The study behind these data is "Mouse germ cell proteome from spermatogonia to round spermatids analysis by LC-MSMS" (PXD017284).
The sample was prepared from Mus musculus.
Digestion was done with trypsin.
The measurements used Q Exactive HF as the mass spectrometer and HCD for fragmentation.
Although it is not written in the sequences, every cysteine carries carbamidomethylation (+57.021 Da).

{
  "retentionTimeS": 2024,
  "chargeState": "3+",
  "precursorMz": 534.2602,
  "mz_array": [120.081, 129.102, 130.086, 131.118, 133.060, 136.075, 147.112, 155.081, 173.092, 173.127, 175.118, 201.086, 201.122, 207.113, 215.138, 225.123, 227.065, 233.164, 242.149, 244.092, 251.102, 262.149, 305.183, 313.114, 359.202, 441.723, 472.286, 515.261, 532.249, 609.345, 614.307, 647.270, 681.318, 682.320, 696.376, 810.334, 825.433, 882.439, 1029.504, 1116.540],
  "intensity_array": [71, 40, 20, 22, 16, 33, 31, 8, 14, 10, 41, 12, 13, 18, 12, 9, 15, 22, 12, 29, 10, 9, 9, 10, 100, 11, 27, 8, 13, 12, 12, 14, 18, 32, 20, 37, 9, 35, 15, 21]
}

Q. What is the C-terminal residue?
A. R = arginine.

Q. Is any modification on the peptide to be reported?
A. No, nothing to report.

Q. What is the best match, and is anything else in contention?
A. {"IQDQSFGESHIPSR": 0.99}

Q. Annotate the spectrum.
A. y1 +R = 175.118, y2 +S = 262.149, y3 +P = 359.202, y4 +I = 472.286, y5 +H = 609.345, y6 +S = 696.376, y8 +GE = 882.439, y8++ = 441.723, y9 +F = 1029.504, y9++ = 515.261, y10 +S = 1116.540, b2 +IQ = 242.149, b2-NH3 = 225.123, internal QD = 244.092, imm. F = 120.081

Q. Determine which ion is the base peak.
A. m/z 359.202 represents y3, namely the last 3 residues (PSR), charge 1+.

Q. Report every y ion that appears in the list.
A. y1, y2, y3, y4, y5, y6, y8, y9 and y10.

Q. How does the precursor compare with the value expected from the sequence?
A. Against the calculated m/z of 534.2620, the error is -3.3 ppm.